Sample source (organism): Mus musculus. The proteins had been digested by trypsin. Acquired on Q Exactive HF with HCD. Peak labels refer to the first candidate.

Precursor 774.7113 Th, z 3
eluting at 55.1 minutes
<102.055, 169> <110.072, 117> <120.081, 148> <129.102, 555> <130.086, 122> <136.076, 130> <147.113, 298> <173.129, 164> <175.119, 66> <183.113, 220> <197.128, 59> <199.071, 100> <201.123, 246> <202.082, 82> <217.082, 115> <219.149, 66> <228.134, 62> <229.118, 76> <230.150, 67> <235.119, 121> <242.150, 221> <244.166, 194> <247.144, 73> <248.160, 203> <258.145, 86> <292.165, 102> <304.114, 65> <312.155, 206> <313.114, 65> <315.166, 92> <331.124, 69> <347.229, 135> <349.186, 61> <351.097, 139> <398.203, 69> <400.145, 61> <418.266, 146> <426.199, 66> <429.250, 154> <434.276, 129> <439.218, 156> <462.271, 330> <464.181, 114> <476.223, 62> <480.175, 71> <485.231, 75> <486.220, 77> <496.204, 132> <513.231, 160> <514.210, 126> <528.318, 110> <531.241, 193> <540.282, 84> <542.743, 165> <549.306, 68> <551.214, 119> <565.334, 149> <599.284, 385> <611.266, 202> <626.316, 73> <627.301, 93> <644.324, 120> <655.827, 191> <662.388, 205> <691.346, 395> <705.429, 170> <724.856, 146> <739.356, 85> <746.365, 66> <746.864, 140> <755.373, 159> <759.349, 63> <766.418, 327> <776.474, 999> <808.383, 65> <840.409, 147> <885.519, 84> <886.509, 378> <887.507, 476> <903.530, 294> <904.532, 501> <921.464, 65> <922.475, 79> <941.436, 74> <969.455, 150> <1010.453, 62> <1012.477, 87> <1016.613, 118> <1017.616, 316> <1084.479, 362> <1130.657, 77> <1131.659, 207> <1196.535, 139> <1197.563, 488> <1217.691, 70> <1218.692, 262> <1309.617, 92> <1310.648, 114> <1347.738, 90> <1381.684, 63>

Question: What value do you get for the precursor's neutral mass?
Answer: In daltons, 2321.112, from (m/z − 1.00728) × 3.

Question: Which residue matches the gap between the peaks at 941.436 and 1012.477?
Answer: The separation is 71.041, consistent with alanine (A) at residue mass 71.037.

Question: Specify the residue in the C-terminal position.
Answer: The residue is lysine (K).

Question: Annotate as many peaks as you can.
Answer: y1 +K at 147.113; y3 +YE at 439.218; y5 +GD at 611.266; y6 +K at 739.356; y7 +T at 840.409; y8 +E at 969.455; y8 2+ at 485.231; y9 +D at 1084.479; y9 2+ at 542.743; y10 +L at 1197.563; y10 2+ at 599.284; y11 +I at 1310.648; y11 2+ at 655.827; y12 +A at 1381.684; y12 2+ at 691.346; y13 2+ +Q at 755.373; b2 +KY at 292.165; b3 +G at 349.186; b4 +I at 462.271; b5 +S at 549.306; b6 +L at 662.388; b8 +C(triox)Q at 941.436; b9 +A at 1012.477; y1-H2O at 129.102; y1-NH3 at 130.086; y2-H2O at 258.145; y8-H2O 2+ at 476.223; y13-H2O 2+ at 746.365; y13-NH3 2+ at 746.864; a4 at 434.276; int(C(triox)QA) at 351.097; int(LC(triox)QA) at 464.181; int(SLC(triox)Q) at 480.175; E immonium at 102.055; Y immonium at 136.076

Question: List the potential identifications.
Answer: KYGISLC(triox)QAILDETKGDYEK, 90%